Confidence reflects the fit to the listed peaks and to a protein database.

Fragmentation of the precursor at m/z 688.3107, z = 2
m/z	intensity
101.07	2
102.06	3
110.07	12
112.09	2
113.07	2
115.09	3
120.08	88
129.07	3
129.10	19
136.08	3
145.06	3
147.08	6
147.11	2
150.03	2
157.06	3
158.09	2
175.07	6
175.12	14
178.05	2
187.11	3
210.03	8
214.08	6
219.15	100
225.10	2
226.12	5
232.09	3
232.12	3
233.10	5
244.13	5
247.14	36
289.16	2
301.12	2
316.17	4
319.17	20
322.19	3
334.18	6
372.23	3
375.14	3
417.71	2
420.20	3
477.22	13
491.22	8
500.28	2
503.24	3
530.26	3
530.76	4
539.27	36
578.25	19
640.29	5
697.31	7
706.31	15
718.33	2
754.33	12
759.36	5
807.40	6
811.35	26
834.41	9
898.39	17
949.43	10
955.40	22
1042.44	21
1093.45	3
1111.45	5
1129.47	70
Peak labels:
- y1, 175.12
- y4, 420.20
- y5, 477.22
- y6, 640.29
- y7, 697.31
- y8, 754.33
- y9, 811.35
- y10, 898.39
- y11, 955.40
- y12, 1042.44
- y13, 1129.47
- b2, 247.14
- b3, 334.18
- y1-NH3, 158.09
- y13-H2O, 1111.45
- b3-H2O, 316.17
- a2, 219.15
- int. SG, 145.06
- int. SS-CO, 147.08
- int. SS-H2O, 157.06
- int. SS, 175.07
- int. VS, 187.11
- int. SSG-H2O, 214.08
- int. SSG, 232.09
- immonium R-NH3, 112.09
- immonium F, 120.08
- immonium Y, 136.08
Match: FVSSGSGGGYGGGMR
Posterior probability: 0.90
Other candidates: n/a
Modifications: none
Molecular formula: C57H86N18O20S
Theoretical neutral mass: 1374.5986 Da
Precursor error: +6.0 ppm
Matched intensity: 67%
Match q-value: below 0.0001
Precursor neutral mass: 1374.607 Da

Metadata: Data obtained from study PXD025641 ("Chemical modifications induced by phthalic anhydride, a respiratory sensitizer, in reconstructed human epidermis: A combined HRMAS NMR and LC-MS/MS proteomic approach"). Origin (species): Homo sapiens. Recorded for this sample: material: reconstructed human epidermis; treatment: phthalic anhydride (13C). Protease for the digest: trypsin. Measured on Q Exactive HF.